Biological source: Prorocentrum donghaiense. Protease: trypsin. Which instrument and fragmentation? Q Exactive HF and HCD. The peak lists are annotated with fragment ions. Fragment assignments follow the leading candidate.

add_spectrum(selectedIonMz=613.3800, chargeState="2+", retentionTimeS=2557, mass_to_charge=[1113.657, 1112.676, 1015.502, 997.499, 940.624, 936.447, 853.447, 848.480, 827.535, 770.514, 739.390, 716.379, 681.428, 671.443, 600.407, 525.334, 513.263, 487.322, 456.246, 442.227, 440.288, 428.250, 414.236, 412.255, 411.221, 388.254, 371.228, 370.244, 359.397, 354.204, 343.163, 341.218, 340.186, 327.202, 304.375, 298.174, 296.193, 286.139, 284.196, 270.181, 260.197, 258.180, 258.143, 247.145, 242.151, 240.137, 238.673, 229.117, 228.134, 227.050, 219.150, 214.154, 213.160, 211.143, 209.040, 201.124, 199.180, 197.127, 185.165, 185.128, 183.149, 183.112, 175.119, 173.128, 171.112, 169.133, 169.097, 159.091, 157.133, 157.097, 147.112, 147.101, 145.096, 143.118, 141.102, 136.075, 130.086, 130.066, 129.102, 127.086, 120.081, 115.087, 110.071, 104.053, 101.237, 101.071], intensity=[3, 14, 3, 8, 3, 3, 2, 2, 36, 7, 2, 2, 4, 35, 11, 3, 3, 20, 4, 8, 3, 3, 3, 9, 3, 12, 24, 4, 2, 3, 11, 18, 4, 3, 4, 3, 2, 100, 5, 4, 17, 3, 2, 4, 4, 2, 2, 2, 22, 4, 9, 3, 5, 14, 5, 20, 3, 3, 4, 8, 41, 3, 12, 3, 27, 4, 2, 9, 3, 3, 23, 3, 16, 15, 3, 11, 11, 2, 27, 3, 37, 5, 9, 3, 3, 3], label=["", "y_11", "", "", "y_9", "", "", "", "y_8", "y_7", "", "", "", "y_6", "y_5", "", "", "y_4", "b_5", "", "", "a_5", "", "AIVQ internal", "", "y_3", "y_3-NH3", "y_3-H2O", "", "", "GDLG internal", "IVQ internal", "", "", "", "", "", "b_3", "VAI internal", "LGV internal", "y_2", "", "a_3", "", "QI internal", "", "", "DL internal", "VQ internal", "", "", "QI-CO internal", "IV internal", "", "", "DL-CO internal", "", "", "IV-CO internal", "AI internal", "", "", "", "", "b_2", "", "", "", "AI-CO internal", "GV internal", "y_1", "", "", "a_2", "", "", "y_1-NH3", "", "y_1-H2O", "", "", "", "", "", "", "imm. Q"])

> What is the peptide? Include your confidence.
{"IGDLGVAIVQIK": 0.99}